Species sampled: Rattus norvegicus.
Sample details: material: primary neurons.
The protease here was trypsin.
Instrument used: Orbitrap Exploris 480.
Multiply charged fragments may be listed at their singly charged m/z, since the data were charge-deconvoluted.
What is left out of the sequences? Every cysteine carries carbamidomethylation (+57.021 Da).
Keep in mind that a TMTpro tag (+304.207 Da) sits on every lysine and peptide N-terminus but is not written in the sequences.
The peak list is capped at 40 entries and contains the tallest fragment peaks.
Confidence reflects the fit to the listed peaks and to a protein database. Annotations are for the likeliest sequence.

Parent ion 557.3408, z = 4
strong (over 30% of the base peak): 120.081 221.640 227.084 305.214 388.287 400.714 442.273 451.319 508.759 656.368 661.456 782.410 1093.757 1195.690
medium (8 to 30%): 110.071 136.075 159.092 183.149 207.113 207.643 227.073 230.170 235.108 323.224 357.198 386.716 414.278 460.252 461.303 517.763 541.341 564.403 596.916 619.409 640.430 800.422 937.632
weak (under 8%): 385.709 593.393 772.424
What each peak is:
451.32 → y1+ +K
564.40 → y2+ +L
661.46 → y3+ +P
1093.76 → y4+ +K
596.92 → y5++ +V
640.43 → y6++ +S
442.27 → b1+ +H
221.64 → b1++
541.34 → b2+ +V
656.37 → b3+ +D
357.20 → b4++ +G
800.42 → b5+ +S
400.71 → b5++
517.76 → b7++ +FS
782.41 → b5-H2O+
508.76 → b7-H2O++
414.28 → a1+
772.42 → a5+
207.11 → int SF-CO
235.11 → int SF
619.41 → int SVK
110.07 → H immonium
120.08 → F immonium
305.21 → whole tag
Sequence: HVDGSFSVKPLK
Estimated probability: 0.99
Competing matches: none found
Formula: C84[13C]21H171N19[15N]6O26; Theoretical neutral mass: 2225.3354 Da; Intensity explained: 70%; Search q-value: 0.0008; Source protein: E3 ubiquitin-protein ligase MGRN1 (Mgrn1, Q5XIQ4); Location: 228-239; Organism: Rattus norvegicus